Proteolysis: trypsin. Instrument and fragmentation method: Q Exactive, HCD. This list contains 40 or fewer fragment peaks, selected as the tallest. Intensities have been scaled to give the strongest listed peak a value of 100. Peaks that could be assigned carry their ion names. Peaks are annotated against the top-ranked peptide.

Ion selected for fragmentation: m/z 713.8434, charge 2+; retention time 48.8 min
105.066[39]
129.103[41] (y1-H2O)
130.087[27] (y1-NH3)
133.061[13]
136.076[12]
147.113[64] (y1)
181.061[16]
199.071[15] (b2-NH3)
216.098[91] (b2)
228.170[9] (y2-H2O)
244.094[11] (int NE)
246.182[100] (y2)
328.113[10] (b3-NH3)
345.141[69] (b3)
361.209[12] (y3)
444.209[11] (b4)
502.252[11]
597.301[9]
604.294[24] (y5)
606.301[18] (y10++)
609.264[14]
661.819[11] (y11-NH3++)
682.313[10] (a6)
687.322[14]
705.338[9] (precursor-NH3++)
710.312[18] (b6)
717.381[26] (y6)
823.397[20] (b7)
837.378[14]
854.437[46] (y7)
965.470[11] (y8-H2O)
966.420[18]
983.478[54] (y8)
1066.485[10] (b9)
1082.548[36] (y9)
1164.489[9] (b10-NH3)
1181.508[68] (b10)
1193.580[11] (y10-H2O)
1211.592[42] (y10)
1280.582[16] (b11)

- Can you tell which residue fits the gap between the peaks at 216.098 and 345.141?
  They sit 129.043 apart, and that matches glutamate (E) (residue mass 129.043).

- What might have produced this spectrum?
  SQEVEHLNEDVK (very strong)

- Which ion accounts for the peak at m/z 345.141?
  m/z 345.141 is identified as b3, representing the first 3 residues (SQE), charge 1+.

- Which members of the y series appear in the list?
  y1, y2, y3, y5, y6, y7, y8, y9 and y10.

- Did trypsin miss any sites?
  No site was missed.